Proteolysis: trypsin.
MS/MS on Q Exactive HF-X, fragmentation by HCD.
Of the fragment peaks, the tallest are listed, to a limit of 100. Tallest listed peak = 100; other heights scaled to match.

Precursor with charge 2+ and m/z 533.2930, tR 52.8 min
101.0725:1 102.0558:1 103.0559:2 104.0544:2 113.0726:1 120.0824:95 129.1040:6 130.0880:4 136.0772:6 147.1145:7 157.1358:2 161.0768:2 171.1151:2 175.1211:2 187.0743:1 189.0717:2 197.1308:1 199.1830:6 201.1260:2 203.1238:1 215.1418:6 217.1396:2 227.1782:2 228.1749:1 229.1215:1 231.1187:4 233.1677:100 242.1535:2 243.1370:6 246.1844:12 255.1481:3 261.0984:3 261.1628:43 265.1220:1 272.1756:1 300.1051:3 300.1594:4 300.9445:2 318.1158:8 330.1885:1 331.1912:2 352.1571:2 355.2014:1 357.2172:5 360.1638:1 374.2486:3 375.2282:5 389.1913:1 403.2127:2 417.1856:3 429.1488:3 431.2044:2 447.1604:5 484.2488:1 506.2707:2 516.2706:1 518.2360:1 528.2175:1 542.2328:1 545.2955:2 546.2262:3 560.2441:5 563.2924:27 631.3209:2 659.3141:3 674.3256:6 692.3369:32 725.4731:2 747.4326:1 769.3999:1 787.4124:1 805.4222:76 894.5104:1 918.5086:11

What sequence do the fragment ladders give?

The precursor's neutral mass is 1064.571 Da, given m/z 533.2930 and charge 2+.

For the y series, read from the C-terminus and start from water plus a proton (19.018):
y1 147.1145: +128.0967 = K
y2 246.1844: +99.0699 = V
y3 375.2282: +129.0438 = E
y4 506.2707: +131.0425 = M
y5 563.2924: +57.0217 = G
y6 692.3369: +129.0445 = E
y7 805.4222: +113.0853 = L/I
y8 918.5086: +113.0864 = L/I
The last y ion falls 147.07 short of MH+, which corresponds to F

The b ladder begins at 1.007 (a proton) and is read from the N-terminus:
b2 261.1628: +260.1555 = possibly F + L/I
b3 374.2486: +113.0858 = L/I

The peptide matched here is FLLEGMEVK; its mass is calculated as 1064.558 Da. Telling L from I takes more than these masses.

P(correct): 0.99
What each peak is: [(147.1145, "y1"), (246.1844, "y2"), (375.2282, "y3"), (506.2707, "y4"), (563.2924, "y5"), (692.3369, "y6"), (805.4222, "y7"), (403.2127, "y7++"), (918.5086, "y8"), (261.1628, "b2"), (374.2486, "b3"), (129.1040, "y1-H2O"), (130.0880, "y1-NH3"), (228.1749, "y2-H2O"), (357.2172, "y3-H2O"), (674.3256, "y6-H2O"), (787.4124, "y7-H2O"), (233.1677, "a2"), (161.0768, "int GM-CO"), (187.0743, "int EG"), (189.0717, "int GM"), (199.1830, "int LL-CO"), (201.1260, "int EV-CO"), (215.1418, "int LE-CO"), (227.1782, "int LL"), (229.1215, "int EV"), (243.1370, "int LE"), (300.1051, "int EGM-H2O"), (300.1594, "int LEG"), (318.1158, "int EGM"), (360.1638, "int MEV"), (417.1856, "int GMEV"), (431.2044, "int LEGM"), (447.1604, "int EGME"), (102.0558, "imm E"), (104.0544, "imm M"), (120.0824, "imm F")]